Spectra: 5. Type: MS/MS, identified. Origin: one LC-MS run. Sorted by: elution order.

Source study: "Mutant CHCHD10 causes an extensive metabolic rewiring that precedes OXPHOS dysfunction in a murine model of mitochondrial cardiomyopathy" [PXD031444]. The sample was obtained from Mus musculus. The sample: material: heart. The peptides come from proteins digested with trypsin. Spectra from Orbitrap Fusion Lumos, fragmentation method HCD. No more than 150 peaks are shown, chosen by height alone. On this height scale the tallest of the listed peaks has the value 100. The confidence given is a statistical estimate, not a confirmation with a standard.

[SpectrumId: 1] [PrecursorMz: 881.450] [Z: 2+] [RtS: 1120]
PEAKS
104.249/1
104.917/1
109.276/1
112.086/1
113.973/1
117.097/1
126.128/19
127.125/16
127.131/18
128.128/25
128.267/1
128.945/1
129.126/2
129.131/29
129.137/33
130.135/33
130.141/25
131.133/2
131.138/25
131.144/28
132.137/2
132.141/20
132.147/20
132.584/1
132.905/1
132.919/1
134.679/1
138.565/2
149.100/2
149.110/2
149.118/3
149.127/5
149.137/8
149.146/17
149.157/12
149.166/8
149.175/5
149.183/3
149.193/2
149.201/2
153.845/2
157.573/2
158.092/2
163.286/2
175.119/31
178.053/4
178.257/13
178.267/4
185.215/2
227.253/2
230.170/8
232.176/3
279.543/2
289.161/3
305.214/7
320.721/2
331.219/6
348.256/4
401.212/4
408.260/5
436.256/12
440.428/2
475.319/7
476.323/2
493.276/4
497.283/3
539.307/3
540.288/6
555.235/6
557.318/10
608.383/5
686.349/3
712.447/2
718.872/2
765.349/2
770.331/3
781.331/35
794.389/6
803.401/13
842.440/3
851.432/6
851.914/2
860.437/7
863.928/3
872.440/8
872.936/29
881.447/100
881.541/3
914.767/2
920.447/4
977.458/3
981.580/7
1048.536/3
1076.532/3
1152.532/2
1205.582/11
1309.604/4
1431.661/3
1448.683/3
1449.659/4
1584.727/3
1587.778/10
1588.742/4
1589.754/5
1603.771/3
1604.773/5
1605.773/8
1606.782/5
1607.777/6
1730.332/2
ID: [TMTpro]-MGPSGGEGVEPERR, secure, 99%
Molecular formula: C66[13C]7H121N21[15N]2O25S
Matched intensity: 65%
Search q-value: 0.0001
Order not fixed by the main ion series: P3-E7, P11-E12
Assignments: 881.447 (precursor++), 130.135 (tag reporter), 129.137 (tag reporter), 175.119 (y1), 872.936 (precursor-NH3++), 129.131 (tag reporter), 131.144 (tag reporter), 128.128 (tag reporter), 130.141 (tag reporter), 131.138 (tag reporter), 132.141 (tag reporter), 132.147 (tag reporter), 126.128 (tag reporter), 127.131 (tag reporter), 127.125 (tag reporter), 436.256 (b1), 1205.582 (b10), 1587.778 (b13), 557.318 (y4), 872.440 (precursor-H2O++), 305.214 (tag ion), 794.389 (b13++), 540.288 (y4-NH3), 331.219 (y2), 408.260 (a1), 920.447 (b7), 493.276 (b2), 1309.604 (y13-NH3), 977.458 (b8), 1076.532 (b9), 1431.661 (b12), 1048.536 (a9), 842.440 (y7), 686.349 (y5), 539.307 (y4-H2O), 131.133 (tag reporter), 132.137 (tag reporter), 129.126 (tag reporter), 158.092 (y1-NH3), 112.086 (immonium R-NH3)

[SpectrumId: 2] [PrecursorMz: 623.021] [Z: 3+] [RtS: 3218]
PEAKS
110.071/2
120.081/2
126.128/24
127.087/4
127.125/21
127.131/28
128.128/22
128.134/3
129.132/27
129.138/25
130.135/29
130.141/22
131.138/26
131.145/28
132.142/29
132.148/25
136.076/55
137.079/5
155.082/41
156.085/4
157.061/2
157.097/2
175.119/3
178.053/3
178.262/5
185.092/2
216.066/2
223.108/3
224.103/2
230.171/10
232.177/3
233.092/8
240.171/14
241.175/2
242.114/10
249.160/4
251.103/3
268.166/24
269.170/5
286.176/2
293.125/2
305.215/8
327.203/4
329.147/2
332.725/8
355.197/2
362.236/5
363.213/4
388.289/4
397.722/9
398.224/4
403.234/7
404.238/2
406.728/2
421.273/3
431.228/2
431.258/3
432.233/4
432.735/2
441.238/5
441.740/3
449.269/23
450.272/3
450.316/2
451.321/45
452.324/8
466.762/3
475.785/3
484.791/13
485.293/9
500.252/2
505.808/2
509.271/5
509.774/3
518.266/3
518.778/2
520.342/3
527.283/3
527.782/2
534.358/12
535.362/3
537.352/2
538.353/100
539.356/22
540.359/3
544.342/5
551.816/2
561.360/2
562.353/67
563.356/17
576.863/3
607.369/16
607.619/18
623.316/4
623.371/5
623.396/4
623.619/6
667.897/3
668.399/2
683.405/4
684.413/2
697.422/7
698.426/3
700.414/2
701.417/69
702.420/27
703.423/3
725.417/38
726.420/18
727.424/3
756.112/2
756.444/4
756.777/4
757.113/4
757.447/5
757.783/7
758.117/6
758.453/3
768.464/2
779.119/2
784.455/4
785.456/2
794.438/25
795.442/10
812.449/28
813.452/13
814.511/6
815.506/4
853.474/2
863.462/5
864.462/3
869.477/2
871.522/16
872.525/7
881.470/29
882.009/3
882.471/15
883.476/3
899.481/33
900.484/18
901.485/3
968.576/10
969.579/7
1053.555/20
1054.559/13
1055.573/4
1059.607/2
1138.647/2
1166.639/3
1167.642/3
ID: [TMTpro]-GSIYSSPGLYSK[TMTpro], secure, 99%
Molecular formula: C73[13C]14H137N15[15N]4O25
Matched intensity: 82%
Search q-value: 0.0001
Order not fixed by the main ion series: none
Assignments: 538.353 (y2), 701.417 (y3), 562.353 (b3), 136.076 (immonium Y), 451.321 (y1), 155.082 (internal PG), 725.417 (b4), 899.481 (b6), 132.142 (tag reporter), 881.470 (b6-H2O), 130.135 (tag reporter), 131.145 (tag reporter), 127.131 (tag reporter), 812.449 (b5), 702.420 (y3 iso1), 129.132 (tag reporter), 131.138 (tag reporter), 129.138 (tag reporter), 132.148 (tag reporter), 794.438 (b5-H2O), 268.166 (internal PGL), 126.128 (tag reporter), 449.269 (b2), 130.141 (tag reporter), 539.356 (y2 iso1), 128.128 (tag reporter), 127.125 (tag reporter), 1053.555 (b8), 900.484 (b6 iso1), 726.420 (b4 iso1), 563.356 (b3 iso1), 871.522 (y5), 882.471 (b6-H2O iso1), 1054.559 (b8 iso1), 484.791 (y6++), 813.452 (b5 iso1), 534.358 (a3), 968.576 (y6), 242.114 (internal SPG), 795.442 (b5-H2O iso1), 485.293 (y6++ iso1), 452.324 (y1 iso1), 233.092 (internal YS-H2O), 305.215 (tag ion), 969.579 (y6 iso1), 872.525 (y5 iso1), 697.422 (a4), 362.236 (b1), 137.079 (immonium Y iso1), 544.342 (b3-H2O), 269.170 (internal PGL iso1), 683.405 (y3-H2O), 127.087 (internal PG-CO), 156.085 (internal PG iso1), 784.455 (a5), 450.272 (b2 iso1), 703.423 (y3 iso2), 251.103 (internal YS), 223.108 (internal YS-CO), 540.359 (y2 iso2), 727.424 (b4 iso2), 520.342 (y2-H2O), 901.485 (b6 iso2), 1167.642 (b9 iso1), 475.785 (y6-H2O++), 883.476 (b6-H2O iso2), 421.273 (a2), 1166.639 (b9), 431.258 (b2-H2O), 698.426 (a4 iso1), 535.362 (a3 iso1), 128.134 (tag reporter), 355.197 (internal SPGL), 431.228 (internal PGLY), 185.092 (internal SP), 1138.647 (a9), 224.103 (internal SPG-H2O), 157.097 (internal SP-CO), 329.147 (internal SSPG), 684.413 (y3-H2O iso1), 785.456 (a5 iso1)

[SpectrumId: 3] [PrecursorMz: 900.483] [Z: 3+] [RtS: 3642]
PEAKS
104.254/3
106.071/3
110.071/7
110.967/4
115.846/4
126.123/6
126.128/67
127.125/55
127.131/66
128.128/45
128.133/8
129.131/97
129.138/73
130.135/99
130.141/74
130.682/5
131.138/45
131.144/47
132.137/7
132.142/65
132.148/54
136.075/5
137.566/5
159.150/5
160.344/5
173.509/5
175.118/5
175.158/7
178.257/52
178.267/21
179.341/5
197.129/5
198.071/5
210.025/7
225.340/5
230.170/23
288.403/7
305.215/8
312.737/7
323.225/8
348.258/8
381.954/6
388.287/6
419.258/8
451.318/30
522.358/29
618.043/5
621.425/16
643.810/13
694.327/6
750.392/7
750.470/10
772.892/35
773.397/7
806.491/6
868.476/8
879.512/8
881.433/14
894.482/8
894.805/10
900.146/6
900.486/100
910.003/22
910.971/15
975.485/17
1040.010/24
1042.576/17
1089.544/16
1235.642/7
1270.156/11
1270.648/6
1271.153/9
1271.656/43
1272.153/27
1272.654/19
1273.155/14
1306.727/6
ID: [TMTpro]-NAEFDRHEIQIYEEVAK[TMTpro], secure, 99%
Molecular formula: C108[13C]14H189N27[15N]4O37
Matched intensity: 76%
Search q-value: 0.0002
Order not fixed by the main ion series: A2-D5, R6-Q10
Assignments: 900.486 (precursor+++), 130.135 (tag reporter), 129.131 (tag reporter), 130.141 (tag reporter), 129.138 (tag reporter), 126.128 (tag reporter), 127.131 (tag reporter), 132.142 (tag reporter), 127.125 (tag reporter), 132.148 (tag reporter), 131.144 (tag reporter), 128.128 (tag reporter), 131.138 (tag reporter), 772.892 (b10++), 451.318 (y1), 522.358 (y2), 1040.010 (b14++), 910.003 (y12++), 975.485 (b13++), 1042.576 (y6), 621.425 (y3), 1089.544 (b15++), 910.971 (b12++), 881.433 (b5), 643.810 (b8-NH3++), 894.805 (precursor-NH3+++), 750.470 (y4), 879.512 (y5), 305.215 (tag ion), 419.258 (b1), 128.133 (tag reporter), 894.482 (precursor-H2O+++), 132.137 (tag reporter), 773.397 (b10++ iso1), 110.071 (immonium H), 126.123 (tag reporter), 136.075 (immonium Y)

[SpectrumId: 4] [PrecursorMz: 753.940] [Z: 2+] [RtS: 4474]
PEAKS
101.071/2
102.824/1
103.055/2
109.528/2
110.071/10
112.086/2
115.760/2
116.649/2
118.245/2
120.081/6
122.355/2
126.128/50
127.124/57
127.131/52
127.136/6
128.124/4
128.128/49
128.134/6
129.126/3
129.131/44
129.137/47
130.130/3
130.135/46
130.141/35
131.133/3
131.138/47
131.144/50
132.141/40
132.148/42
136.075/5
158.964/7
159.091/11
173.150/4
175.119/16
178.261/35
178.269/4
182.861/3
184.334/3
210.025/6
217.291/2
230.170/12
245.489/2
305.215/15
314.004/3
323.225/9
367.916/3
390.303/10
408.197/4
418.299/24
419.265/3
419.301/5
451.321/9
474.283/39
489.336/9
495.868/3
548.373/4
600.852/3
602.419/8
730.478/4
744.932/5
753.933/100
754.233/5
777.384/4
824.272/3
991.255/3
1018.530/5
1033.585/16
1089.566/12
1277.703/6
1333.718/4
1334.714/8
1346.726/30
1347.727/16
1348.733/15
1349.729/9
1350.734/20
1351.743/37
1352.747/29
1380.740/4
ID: [TMTpro]-LALQTSDWIR, probable, 90%
Molecular formula: C62[13C]7H112N16[15N]2O19
Matched intensity: 72%
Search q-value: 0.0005
Order not fixed by the main ion series: T5-D7, W8-I9
Assignments: 753.933 (precursor++), 127.124 (tag reporter), 127.131 (tag reporter), 131.144 (tag reporter), 126.128 (tag reporter), 128.128 (tag reporter), 131.138 (tag reporter), 129.137 (tag reporter), 130.135 (tag reporter), 129.131 (tag reporter), 132.148 (tag reporter), 132.141 (tag reporter), 474.283 (y3), 130.141 (tag reporter), 418.299 (b1), 1033.585 (b7), 175.119 (y1), 305.215 (tag ion), 1089.566 (y9), 159.091 (immonium W), 390.303 (a1), 489.336 (b2), 602.419 (b3), 128.134 (tag reporter), 127.136 (tag reporter), 419.301 (b1 iso1), 1018.530 (y8), 744.932 (precursor-H2O++), 777.384 (y6), 730.478 (b4), 128.124 (tag reporter), 131.133 (tag reporter), 129.126 (tag reporter), 130.130 (tag reporter), 101.071 (immonium Q), 112.086 (immonium R-NH3)

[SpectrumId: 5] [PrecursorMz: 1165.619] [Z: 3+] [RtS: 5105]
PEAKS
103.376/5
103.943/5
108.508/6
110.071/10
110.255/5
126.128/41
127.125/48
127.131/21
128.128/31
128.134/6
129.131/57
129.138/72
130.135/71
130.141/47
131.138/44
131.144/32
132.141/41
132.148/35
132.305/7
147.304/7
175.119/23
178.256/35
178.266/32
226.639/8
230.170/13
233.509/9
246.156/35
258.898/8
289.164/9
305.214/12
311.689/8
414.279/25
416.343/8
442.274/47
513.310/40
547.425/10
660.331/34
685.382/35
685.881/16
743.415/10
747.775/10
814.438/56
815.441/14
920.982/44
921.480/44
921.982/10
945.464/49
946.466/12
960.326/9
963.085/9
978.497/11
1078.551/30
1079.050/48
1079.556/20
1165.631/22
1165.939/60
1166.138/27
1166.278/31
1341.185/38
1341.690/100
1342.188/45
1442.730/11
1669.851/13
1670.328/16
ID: [TMTpro]-HAVSDPSILDSLDLNEDEREVLINNINR, probable, 90%
Molecular formula: C142[13C]7H245N41[15N]2O53
Matched intensity: 71%
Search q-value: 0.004
Order not fixed by the main ion series: V3-D5, P6-D10, S11-L12, L14-D17, E18-L22, I23-I26
Assignments: 1341.690 (y23++ iso1), 129.138 (tag reporter), 130.135 (tag reporter), 129.131 (tag reporter), 814.438 (b5), 127.125 (tag reporter), 1079.050 (y18++ iso1), 442.274 (b1), 130.141 (tag reporter), 1342.188 (y23++ iso2), 131.138 (tag reporter), 921.480 (y15++ iso1), 920.982 (y15++), 132.141 (tag reporter), 126.128 (tag reporter), 513.310 (b2), 1341.185 (y23++), 685.382 (y11++), 132.148 (tag reporter), 131.144 (tag reporter), 128.128 (tag reporter), 1078.551 (y18++), 414.279 (a1), 175.119 (y1), 127.131 (tag reporter), 1079.556 (y18++ iso2), 685.881 (y11++ iso1), 815.441 (b5 iso1), 305.214 (tag ion), 978.497 (y16++), 743.415 (y6), 921.982 (y15++ iso2), 110.071 (immonium H), 289.164 (y2), 128.134 (tag reporter)